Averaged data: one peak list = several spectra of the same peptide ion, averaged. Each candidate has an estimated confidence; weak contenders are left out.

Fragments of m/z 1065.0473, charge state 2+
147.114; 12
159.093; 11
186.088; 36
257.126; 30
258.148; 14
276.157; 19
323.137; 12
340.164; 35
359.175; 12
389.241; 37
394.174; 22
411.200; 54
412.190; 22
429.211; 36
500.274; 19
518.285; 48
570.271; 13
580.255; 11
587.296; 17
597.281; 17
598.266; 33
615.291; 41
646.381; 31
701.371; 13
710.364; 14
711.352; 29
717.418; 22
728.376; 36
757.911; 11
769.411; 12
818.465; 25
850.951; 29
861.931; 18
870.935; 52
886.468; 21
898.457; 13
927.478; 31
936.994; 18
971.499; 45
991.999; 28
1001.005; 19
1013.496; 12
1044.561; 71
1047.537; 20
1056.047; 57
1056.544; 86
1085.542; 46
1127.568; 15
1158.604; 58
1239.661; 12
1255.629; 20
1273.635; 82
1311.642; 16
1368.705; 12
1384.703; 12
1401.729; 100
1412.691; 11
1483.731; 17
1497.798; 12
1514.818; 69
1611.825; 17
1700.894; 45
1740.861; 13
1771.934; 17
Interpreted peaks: 1401.729 = y12, 1056.544 = p-NH3^2, 1273.635 = y11, 1044.561 = y9, 1514.818 = y13, 1158.604 = y10, 1056.047 = p-H2O^2, 411.200 = b5-H2O, 870.935 = b16^2, 518.285 = y4, 1085.542 = b10, 971.499 = b9, 1700.894 = y14, 615.291 = b6, 389.241 = y3, 429.211 = b5, 728.376 = b7, 186.088 = b2, 340.164 = b4-H2O, 598.266 = b6-NH3, 646.381 = y5, 927.478 = b17^2, 257.126 = b3, 711.352 = b7-NH3, 850.951 = y14^2, 991.999 = b18^2, 818.465 = y7, 717.418 = y6, 412.190 = b5-NH3, 886.468 = y15^2, 1255.629 = y11-H2O, 500.274 = y4-H2O, 276.157 = y2, 861.931 = b16-H2O^2, 936.994 = y16^2, 597.281 = b6-H2O, 1771.934 = y15, 1611.825 = b15, 1483.731 = b14, 587.296 = a6, 1311.642 = b12, 710.364 = b7-H2O, 258.148 = y2-H2O, 1740.861 = b16, 701.371 = y12^2, 147.114 = y1, 1384.703 = y12-NH3, 359.175 = TAW internal, 1497.798 = y13-NH3, 1412.691 = b13, 757.911 = y13^2, 159.093 = imm(W)
Possible sequences:
  ANATAWLKDNPETAKEIEK 0.99
Molecular formula: C93H149N25O32
Intensity explained: 91%
Backbone bonds with an ion: 16 of 18
Protein match: Protein RecA (recA, P0A7G6)
Species: Escherichia coli
Order taken from the database: A1-N2, P11-E12

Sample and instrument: Organism: Escherichia coli. Fragmentation = HCD.